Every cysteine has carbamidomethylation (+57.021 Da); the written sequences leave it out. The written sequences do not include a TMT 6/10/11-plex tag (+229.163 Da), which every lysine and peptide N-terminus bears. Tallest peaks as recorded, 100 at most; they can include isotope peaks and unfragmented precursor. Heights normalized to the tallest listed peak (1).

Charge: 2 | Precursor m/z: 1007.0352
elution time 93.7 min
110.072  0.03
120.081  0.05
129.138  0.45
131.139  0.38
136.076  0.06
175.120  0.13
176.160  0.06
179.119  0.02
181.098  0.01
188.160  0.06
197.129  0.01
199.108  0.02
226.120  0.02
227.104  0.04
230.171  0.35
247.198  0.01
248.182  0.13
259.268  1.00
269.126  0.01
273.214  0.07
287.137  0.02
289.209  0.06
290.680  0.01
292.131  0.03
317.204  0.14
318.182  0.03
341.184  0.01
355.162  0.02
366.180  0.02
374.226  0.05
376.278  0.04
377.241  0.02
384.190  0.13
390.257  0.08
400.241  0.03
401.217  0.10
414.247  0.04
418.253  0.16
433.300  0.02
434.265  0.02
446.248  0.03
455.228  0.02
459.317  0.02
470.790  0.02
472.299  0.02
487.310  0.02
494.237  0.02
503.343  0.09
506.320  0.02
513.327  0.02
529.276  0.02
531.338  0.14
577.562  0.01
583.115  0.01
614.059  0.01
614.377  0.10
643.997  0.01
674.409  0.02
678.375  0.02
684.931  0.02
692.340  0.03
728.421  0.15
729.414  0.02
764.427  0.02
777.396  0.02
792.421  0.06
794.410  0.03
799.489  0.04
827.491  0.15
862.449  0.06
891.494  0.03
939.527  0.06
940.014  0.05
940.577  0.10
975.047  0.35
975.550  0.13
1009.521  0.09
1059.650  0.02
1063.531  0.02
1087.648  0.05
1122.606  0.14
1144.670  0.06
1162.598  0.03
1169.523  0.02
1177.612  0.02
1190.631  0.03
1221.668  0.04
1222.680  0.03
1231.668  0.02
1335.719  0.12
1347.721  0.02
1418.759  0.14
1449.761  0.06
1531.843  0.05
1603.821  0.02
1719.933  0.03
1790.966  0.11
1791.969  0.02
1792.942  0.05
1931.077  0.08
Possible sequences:
#1 STLM[Oxidation]NVLFGLYQPER - 99%
Mods: oxidation on M4 | Chemical formula: C88[13C]4H146N21[15N]O26S | Calculated mass: 2012.0604 Da | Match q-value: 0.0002 | Protein: Guanosine import ATP-binding protein NupO (nupO, O05253) | Precursor neutral mass: 2012.056 Da | Order taken from the database: G9-L10, P13-E14
Peak annotations:
mz,ion
175.120,y(1)
401.217,y(3)
529.276,y(4)
692.340,y(5)
862.449,y(7)
1009.521,y(8)
1122.606,y(9)
1221.668,y(10)
1335.719,y(11)
317.204,b(1)
418.253,b(2)
531.338,b(3)
678.375,b(4)
792.421,b(5)
891.494,b(6)
287.137,y(2)-NH3
384.190,y(3)-NH3
1418.759,y(12)-CH4SO
1531.843,y(13)-CH4SO
400.241,b(2)-H2O
513.327,b(3)-H2O
614.377,b(4)-CH4SO
728.421,b(5)-CH4SO
827.491,b(6)-CH4SO
940.577,b(7)-CH4SO
1087.648,b(8)-CH4SO
1144.670,b(9)-CH4SO
289.209,a(1)
390.257,a(2)
503.343,a(3)
764.427,a(5)
975.047,p-CH4SO²⁺
318.182,internal-LFG
355.162,internal-QPE
120.081,F immonium
136.076,Y immonium
230.171,cleaved tag
129.138,tag reporter
131.139,tag reporter
975.550,p-CH4SO²⁺+i
1222.680,y(10)+i

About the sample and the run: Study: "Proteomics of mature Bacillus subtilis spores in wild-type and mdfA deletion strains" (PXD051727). The material is from Bacillus subtilis PY79. The peptides result from digestion with trypsin. Spectra were acquired on Orbitrap Fusion.